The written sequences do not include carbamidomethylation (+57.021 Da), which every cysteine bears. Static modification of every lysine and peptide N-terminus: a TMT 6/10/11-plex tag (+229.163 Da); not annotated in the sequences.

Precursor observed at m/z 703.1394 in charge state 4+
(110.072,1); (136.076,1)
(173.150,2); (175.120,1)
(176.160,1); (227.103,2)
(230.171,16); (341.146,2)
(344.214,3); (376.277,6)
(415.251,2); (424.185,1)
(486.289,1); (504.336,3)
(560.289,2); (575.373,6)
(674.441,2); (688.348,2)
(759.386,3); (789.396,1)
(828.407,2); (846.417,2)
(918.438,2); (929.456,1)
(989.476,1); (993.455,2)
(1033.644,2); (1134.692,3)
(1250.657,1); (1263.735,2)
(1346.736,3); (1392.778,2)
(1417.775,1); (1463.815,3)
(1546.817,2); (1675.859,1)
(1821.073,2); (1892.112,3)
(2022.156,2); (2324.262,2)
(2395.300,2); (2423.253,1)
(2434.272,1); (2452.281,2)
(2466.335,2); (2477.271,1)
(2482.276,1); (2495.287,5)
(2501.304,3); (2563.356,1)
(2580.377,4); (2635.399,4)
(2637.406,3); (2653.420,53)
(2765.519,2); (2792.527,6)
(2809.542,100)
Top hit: NAASSEEAKAEETGGGKEK [0.99]
Calculated mass: 2808.5277 Da | Intensity explained: 56% | Backbone bonds with an ion: 12 of 18 | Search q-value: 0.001 | Taxon: Homo sapiens | Neutral mass: 2808.528 Da | Order not fixed by the main ion series: S4-E6, G14-E18
Ions assigned: whole tag = 230.171, b1 = 344.214, y1 = 376.277, b2 = 415.251, b3 = 486.289, b6 = 789.396, b7 = 918.438, b8 = 989.476, y6 = 1033.644, y7 = 1134.692, y8 = 1263.735, b9 = 1346.736, y9 = 1392.778, b10 = 1417.775, y10 = 1463.815, b11 = 1546.817, b12 = 1675.859, y11 = 1821.073, y12 = 1892.112, y16 = 2324.262, y17 = 2395.300, b18 = 2434.272, y18 = 2466.335, parent = 2809.542

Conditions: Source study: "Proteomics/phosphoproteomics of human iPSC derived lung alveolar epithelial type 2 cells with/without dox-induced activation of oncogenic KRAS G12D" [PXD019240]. Taxon: Homo sapiens. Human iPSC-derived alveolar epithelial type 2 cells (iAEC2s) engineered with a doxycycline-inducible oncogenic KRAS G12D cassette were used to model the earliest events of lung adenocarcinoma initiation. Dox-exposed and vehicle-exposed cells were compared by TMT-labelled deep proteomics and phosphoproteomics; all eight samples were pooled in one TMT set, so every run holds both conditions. Experimental condition: strain: iPSC line with NKX2-1 GFP and SFTPC tdTomato reporters; material: iPSC-derived alveolar epithelial type 2 cells; genotype: doxycycline-inducible KRAS G12D in AAVS1; extract: whole proteome; tmt mix: doxycycline vs vehicle. The protease here was trypsin. The instrument was Q Exactive HF-X. Fragment peaks have been charge-reduced to 1+ wherever their charge could be determined.